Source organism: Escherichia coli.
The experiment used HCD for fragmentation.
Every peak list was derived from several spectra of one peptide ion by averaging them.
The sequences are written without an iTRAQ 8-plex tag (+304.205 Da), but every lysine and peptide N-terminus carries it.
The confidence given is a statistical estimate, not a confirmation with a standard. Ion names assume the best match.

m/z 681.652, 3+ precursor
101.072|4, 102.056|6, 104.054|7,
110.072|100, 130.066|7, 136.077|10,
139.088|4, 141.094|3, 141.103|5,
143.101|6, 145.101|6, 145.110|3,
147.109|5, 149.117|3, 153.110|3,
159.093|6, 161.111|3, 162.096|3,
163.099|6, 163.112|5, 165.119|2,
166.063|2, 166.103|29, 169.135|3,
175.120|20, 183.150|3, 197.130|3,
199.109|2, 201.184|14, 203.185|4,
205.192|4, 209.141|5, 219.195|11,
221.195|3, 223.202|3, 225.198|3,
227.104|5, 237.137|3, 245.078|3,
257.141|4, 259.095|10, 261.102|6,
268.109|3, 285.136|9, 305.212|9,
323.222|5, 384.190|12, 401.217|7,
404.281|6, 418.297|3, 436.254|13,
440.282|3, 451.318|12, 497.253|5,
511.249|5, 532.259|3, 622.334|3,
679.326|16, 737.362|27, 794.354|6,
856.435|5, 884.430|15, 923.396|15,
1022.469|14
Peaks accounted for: y1 +R 175.12, y3 +PE 401.22, y4 +M 532.26, y5 +F 679.33, y6 +D 794.35, y7 +E 923.40, y8 +V 1022.47, b1 +M 436.25, b2 +W 622.33, b3 +D 737.36, b4 +F 884.43, b5^2 +H 511.25, y3-17 384.19, a4 856.44, PE-28 internal 199.11, HV-28 internal 209.14, PE internal 227.10, HV internal 237.14, ED internal 245.08, FH-28 internal 257.14, FH internal 285.14, imm. E 102.06, imm. M 104.05, imm. H 110.07, imm. W 159.09, tag ion 305.21
Proposed peptide: MWDFHVEDFMPER
Confidence in the match: 0.99
Monoisotopic mass: 2041.9333 Da; Matched intensity: 60%; Protein: Alpha-2-macroglobulin (yfhM, P76578); Order not shown by the fragments: P11-E12